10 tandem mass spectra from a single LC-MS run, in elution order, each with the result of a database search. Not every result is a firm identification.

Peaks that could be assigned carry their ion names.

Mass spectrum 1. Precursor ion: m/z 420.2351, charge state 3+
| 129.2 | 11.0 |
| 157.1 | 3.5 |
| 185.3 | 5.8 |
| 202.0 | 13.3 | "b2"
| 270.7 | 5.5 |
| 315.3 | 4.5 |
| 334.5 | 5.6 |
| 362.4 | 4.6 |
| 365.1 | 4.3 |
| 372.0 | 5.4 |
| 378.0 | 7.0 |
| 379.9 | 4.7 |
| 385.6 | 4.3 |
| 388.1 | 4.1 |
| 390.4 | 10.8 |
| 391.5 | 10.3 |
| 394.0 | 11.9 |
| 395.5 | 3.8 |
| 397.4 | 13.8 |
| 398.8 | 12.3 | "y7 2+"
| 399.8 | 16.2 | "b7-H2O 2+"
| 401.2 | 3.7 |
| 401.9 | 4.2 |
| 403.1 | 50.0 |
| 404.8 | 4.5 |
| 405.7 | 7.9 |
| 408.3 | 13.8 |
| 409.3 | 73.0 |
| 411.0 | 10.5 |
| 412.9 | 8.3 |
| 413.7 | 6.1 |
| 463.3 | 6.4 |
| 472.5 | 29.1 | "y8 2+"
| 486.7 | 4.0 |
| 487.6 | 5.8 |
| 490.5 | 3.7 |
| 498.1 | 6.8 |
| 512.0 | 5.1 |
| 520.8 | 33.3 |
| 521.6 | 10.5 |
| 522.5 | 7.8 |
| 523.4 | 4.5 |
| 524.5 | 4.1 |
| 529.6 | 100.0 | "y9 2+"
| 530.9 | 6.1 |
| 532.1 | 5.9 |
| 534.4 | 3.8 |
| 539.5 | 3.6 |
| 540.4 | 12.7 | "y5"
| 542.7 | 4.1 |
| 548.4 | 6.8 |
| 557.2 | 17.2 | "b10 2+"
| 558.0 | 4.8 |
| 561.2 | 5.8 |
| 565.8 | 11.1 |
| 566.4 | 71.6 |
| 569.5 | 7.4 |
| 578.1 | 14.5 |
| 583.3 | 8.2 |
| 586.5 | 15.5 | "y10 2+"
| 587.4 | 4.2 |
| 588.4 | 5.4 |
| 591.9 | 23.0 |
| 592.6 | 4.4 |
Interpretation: SNNFQKPKPAK (confidence 90%)
Calculated monoisotopic mass: 1257.6830 Da; Intensity explained: 27%; Neutral mass: 1257.683 Da; Order not shown by the fragments: Q5-K6, P7-A10

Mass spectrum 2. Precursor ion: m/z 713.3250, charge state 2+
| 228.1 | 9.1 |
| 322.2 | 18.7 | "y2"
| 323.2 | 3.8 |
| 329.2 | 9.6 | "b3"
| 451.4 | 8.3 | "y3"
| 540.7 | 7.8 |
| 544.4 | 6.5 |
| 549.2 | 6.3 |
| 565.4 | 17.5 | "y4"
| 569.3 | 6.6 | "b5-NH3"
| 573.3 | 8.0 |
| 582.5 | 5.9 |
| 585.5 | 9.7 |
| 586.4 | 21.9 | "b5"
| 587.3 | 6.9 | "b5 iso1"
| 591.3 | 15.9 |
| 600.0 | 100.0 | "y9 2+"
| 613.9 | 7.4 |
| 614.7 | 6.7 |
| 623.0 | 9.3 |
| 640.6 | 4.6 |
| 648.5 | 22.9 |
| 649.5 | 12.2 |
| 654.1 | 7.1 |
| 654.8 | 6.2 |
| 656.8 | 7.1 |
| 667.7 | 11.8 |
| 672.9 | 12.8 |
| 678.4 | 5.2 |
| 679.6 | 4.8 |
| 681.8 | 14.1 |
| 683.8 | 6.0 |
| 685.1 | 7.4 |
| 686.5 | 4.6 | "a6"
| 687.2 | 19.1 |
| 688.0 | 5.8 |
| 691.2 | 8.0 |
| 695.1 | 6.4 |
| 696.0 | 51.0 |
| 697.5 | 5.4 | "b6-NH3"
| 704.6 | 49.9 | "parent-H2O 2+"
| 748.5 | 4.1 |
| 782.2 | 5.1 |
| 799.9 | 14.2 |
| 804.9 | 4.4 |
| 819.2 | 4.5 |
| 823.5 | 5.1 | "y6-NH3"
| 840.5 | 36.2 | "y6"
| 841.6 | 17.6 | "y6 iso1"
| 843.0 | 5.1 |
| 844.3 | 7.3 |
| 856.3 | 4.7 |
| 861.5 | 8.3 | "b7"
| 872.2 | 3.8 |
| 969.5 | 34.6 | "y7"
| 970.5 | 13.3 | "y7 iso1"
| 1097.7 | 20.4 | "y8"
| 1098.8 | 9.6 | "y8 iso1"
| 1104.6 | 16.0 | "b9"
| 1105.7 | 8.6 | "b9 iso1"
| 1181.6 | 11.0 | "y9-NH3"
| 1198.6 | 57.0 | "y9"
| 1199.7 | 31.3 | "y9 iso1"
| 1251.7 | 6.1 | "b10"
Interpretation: (cam)-GITQEQM(ox)NEFR (confidence 60%)
Neutral mass: 1424.635 Da

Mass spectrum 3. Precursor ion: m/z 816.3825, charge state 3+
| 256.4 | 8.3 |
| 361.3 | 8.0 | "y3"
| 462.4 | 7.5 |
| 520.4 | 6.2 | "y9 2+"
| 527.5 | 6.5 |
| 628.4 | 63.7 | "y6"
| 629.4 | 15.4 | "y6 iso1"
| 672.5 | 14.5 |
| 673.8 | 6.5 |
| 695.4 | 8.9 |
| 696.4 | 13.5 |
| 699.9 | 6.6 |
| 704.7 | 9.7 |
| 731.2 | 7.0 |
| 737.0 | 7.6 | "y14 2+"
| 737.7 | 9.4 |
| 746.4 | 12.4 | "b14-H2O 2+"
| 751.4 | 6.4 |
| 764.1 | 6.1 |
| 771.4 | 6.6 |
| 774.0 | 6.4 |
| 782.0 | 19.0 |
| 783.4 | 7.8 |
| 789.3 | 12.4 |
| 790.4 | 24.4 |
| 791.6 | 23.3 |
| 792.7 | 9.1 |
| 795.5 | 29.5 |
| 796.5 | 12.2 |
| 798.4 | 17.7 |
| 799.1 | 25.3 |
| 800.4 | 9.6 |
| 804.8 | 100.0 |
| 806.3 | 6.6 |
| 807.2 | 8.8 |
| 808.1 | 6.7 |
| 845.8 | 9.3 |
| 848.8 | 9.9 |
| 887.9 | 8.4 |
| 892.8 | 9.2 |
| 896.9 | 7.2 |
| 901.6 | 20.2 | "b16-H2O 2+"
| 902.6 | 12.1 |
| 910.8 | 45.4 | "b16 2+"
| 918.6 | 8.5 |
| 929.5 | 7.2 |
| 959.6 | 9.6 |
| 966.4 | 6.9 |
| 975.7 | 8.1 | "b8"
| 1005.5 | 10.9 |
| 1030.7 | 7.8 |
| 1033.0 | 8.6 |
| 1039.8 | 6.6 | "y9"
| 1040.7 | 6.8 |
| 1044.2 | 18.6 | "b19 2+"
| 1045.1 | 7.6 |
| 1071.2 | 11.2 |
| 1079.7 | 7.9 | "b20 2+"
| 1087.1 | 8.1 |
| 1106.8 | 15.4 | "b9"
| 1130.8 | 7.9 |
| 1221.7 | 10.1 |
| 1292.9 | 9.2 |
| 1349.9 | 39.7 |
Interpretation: K(cam)DLYANNVMSGGTTM(ox)YPGIADR (confidence 15%) or (cam)-KDLYANNVMSGGTTM(ox)YPGIADR (confidence 15%)
Neutral mass: 2446.126 Da

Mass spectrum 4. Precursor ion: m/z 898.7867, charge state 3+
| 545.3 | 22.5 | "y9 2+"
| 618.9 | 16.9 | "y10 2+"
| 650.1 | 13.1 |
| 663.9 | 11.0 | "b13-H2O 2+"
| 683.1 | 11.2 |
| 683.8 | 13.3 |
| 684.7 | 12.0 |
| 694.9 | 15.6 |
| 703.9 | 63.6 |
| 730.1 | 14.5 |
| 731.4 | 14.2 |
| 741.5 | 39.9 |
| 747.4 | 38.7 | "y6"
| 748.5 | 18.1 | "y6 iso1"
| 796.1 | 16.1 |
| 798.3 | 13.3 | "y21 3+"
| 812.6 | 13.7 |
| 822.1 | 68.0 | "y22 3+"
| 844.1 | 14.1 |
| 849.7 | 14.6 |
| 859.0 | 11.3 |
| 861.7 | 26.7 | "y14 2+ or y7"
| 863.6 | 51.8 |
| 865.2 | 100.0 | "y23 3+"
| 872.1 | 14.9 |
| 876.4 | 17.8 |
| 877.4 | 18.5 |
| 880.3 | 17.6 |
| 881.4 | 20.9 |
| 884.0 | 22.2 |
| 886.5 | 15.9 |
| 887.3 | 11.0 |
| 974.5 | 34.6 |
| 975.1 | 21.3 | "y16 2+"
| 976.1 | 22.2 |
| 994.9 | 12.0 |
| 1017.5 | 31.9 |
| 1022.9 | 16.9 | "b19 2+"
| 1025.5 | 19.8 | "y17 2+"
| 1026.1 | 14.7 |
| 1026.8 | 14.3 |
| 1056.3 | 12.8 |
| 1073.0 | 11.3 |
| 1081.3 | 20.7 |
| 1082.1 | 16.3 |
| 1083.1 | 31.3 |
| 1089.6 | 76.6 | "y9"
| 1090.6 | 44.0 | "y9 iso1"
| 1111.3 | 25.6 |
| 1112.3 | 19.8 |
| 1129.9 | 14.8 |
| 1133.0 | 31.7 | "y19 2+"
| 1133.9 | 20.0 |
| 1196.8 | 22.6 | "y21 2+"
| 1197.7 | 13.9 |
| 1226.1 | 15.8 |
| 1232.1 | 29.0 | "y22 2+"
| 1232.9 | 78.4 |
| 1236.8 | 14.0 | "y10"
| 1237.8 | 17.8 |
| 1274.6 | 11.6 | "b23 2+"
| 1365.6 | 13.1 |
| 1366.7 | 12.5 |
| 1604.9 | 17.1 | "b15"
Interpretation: TEAGATLTVKEDQIFPMNPPKYDK as its M+1 isotope (confidence 70%) or TEAGATLTVKEDQ(deam)IFPMNPPKYDK (confidence 10%)
Neutral mass: 2693.338 Da (M+1 peak)

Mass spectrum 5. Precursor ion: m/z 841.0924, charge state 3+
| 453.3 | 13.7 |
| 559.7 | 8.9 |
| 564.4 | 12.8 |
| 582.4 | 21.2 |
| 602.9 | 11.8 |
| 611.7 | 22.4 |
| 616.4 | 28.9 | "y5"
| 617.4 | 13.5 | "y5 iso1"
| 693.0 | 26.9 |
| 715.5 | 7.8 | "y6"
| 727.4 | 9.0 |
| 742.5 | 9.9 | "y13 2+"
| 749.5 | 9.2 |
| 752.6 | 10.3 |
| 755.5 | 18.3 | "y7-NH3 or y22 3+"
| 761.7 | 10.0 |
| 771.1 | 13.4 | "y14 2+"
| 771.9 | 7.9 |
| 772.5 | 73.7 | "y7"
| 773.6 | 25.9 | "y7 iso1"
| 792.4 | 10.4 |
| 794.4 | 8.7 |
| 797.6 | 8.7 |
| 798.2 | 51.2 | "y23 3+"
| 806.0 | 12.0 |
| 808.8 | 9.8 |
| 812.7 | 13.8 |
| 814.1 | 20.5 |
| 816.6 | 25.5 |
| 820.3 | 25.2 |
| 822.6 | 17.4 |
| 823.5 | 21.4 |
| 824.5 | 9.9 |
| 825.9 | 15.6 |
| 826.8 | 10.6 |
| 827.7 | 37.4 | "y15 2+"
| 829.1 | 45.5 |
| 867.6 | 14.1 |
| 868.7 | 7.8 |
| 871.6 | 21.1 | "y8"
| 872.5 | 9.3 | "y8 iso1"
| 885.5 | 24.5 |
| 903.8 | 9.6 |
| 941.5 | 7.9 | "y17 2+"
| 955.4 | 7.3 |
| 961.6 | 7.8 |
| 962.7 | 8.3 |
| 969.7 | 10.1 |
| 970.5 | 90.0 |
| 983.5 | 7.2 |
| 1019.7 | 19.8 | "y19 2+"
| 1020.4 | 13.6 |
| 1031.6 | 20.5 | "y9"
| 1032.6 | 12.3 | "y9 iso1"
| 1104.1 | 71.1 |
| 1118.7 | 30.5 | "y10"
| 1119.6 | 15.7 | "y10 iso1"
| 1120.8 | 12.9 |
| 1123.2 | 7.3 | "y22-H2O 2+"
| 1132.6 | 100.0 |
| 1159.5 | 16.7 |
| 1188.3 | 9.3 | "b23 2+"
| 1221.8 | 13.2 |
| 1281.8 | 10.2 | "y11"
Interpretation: (carb)-SKGPAVGIDLGTTYSC(cam)VGVFQHGK (confidence 70%) or SK(carb)GPAVGIDLGTTYSC(cam)VGVFQHGK (confidence 5%)
Neutral mass: 2520.255 Da

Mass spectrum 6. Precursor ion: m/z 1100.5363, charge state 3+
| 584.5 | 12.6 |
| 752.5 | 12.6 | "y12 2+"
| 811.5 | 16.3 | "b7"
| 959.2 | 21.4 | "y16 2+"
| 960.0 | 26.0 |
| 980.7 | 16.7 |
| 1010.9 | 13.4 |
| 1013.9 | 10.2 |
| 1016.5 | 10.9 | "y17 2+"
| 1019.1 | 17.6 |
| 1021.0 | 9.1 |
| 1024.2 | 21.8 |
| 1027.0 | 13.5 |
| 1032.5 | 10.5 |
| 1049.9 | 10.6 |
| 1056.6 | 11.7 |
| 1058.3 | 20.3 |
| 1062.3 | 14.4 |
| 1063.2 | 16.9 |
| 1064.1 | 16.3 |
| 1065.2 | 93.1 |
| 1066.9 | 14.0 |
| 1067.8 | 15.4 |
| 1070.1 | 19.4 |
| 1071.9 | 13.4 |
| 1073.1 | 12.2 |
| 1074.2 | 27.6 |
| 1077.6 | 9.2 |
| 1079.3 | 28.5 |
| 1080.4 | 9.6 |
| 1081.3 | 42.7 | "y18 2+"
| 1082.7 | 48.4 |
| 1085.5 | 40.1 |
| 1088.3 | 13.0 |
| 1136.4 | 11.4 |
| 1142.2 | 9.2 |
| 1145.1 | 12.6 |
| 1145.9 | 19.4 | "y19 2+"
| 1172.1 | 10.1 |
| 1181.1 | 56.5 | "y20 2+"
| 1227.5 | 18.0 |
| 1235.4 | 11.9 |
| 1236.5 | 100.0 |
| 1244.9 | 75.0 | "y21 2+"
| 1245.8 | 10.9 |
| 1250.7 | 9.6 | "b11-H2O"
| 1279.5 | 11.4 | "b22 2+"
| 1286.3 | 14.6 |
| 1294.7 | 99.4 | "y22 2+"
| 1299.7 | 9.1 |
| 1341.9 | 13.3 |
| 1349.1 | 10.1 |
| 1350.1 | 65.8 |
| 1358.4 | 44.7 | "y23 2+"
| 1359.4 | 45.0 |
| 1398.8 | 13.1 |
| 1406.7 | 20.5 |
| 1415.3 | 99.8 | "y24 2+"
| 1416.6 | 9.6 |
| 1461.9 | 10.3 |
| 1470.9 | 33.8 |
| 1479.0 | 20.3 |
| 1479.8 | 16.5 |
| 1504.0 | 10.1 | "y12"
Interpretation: NDLQLQVQAEQ(deam)DNLADAEERC(cam)DQLIKNK (confidence 40%) or NDLQLQVQAEQDN(deam)LADAEERC(cam)DQLIKNK (confidence 20%) or NDLQLQVQAEQDNLADAEERC(cam)DQLIKN(deam)K (confidence 15%)
Neutral mass: 3298.587 Da

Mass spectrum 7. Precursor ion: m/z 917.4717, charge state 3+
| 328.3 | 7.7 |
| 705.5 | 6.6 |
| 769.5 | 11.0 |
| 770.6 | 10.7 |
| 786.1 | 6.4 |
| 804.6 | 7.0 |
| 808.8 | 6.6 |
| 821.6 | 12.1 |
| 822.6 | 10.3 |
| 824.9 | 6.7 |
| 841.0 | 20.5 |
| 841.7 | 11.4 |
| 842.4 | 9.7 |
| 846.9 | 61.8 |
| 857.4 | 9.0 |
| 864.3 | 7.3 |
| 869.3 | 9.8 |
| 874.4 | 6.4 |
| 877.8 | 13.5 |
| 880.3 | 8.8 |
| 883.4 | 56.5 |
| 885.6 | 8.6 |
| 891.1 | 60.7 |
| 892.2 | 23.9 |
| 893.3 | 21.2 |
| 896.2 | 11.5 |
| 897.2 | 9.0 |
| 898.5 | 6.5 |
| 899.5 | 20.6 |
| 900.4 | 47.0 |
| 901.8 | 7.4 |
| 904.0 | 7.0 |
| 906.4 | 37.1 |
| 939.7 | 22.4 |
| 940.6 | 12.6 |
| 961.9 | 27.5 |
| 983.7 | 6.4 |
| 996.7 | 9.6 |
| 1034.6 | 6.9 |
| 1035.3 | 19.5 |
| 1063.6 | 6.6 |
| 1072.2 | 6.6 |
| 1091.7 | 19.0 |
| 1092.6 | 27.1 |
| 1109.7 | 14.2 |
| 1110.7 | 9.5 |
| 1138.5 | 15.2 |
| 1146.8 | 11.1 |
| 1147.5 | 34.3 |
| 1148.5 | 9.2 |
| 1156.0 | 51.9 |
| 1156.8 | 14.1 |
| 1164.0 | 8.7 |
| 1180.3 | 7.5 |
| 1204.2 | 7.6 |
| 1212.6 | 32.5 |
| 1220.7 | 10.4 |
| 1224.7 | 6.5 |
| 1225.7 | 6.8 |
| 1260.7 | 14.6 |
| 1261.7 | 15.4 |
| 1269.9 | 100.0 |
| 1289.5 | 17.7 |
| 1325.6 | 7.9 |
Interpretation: unknown
Neutral mass: 2749.393 Da

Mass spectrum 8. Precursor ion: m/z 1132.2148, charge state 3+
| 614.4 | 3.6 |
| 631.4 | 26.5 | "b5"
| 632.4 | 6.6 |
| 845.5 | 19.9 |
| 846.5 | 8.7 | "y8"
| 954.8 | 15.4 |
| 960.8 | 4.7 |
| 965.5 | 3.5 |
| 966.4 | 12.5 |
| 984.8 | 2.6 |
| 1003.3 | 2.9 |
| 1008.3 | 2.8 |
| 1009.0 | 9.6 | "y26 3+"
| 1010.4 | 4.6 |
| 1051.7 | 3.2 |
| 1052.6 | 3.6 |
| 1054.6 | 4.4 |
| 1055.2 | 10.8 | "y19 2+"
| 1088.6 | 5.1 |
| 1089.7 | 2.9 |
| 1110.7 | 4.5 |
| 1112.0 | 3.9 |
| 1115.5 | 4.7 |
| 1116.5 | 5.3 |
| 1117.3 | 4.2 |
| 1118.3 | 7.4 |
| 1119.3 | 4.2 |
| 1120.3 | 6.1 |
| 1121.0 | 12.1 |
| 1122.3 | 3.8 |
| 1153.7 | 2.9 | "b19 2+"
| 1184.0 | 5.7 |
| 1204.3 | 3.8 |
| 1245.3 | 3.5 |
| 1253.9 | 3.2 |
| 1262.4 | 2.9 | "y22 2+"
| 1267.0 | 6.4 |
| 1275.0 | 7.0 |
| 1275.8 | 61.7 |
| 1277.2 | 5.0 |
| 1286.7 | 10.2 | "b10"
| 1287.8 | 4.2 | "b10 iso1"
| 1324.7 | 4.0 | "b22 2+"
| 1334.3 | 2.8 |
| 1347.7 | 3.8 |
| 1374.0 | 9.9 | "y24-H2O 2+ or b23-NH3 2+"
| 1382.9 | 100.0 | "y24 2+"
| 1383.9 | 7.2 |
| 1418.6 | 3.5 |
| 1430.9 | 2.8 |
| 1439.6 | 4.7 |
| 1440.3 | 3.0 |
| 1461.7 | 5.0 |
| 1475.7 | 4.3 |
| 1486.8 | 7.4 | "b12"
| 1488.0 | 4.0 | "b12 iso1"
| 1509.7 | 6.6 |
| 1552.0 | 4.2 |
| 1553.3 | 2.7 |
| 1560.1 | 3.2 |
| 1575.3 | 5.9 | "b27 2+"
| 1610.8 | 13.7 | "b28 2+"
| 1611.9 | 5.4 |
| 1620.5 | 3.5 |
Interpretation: LQEEMLQREEAESTLQSFRQDVDN(deam)ASLAR (confidence 30%) or LQEEMLQREEAESTLQSFRQ(deam)DVDNASLAR (confidence 25%) or LQ(deam)EEMLQREEAESTLQSFRQDVDNASLAR (confidence 15%) or LQEEMLQREEAESTLQ(deam)SFRQDVDNASLAR (confidence 10%)
Neutral mass: 3393.623 Da

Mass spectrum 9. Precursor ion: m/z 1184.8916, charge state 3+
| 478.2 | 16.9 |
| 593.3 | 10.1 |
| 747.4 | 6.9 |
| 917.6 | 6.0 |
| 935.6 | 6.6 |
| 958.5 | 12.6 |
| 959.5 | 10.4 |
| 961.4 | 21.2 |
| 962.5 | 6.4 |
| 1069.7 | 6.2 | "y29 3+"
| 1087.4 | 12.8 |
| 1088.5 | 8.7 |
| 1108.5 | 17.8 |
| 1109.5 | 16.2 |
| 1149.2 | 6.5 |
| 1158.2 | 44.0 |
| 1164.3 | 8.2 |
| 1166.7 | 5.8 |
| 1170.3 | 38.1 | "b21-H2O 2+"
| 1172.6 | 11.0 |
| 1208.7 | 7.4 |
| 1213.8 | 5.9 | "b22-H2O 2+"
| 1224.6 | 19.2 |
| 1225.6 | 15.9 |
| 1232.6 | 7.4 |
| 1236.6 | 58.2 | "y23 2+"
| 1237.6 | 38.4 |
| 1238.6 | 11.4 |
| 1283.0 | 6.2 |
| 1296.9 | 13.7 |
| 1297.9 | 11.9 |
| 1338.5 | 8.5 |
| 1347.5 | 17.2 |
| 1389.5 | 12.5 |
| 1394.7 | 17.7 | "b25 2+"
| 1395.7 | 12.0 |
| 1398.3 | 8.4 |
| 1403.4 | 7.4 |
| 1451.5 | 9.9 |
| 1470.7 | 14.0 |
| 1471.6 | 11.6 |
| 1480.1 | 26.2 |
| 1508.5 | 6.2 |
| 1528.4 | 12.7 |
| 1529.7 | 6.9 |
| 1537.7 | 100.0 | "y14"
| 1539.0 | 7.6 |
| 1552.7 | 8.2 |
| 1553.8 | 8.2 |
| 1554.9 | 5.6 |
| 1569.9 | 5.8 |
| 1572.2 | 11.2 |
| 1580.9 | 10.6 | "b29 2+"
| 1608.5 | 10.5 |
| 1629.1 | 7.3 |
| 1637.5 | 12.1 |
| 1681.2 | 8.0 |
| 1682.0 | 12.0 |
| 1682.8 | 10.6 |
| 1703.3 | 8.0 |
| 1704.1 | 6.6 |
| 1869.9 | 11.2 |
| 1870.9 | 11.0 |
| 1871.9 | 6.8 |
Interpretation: DNNLVRHLDAC(cam)ETMGNATAIC(cam)SDKTGTLTTNR as its M+3 isotope (confidence 35%)
Neutral mass: 3551.653 Da (M+3 peak)

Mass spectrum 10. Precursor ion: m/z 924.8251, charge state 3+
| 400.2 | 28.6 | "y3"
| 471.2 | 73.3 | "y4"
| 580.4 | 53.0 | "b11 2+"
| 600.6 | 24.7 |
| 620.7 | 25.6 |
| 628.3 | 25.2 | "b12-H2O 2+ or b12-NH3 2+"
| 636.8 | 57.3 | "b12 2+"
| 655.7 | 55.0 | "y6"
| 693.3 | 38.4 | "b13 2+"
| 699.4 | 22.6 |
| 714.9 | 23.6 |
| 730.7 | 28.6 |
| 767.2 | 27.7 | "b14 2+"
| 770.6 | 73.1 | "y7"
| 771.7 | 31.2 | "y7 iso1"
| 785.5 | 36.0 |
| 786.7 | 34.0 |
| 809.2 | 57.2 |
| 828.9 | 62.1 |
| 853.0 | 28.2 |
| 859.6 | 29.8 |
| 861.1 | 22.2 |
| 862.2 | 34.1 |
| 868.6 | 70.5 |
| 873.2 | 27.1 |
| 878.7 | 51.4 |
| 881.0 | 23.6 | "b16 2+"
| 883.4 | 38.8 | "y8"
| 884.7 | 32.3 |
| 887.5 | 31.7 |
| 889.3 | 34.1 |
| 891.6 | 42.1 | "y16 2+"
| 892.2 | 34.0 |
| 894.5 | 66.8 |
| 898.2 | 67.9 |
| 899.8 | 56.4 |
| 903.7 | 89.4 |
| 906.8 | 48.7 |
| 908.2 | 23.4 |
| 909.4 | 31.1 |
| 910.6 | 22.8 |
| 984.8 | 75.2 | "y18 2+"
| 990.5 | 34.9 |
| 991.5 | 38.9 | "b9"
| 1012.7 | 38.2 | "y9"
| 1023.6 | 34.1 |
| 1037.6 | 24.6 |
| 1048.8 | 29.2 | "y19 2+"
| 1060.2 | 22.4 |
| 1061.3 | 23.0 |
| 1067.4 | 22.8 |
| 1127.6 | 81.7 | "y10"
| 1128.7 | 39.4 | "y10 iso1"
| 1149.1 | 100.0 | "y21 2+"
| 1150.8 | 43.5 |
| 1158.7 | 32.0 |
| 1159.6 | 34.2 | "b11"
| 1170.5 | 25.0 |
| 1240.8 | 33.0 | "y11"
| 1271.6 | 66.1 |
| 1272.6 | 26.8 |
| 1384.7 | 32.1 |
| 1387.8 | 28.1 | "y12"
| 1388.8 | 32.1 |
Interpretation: AFEEAEKN(deam)APAIIFIDELDAIAPKR (confidence 80%) or AFEEAEKNAPAIIFIDELDAIAPKR as its M+1 isotope (confidence 10%)
Protein's organism: Mus musculus; Neutral mass: 2771.453 Da

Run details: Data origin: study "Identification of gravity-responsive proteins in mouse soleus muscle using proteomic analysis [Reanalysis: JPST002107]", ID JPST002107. Sample organism: Mus musculus. Proteolytic enzyme: trypsin. Instrument and fragmentation method: LTQ Orbitrap Elite, CID. The fragment scans are low resolution (about ±0.5 m/z).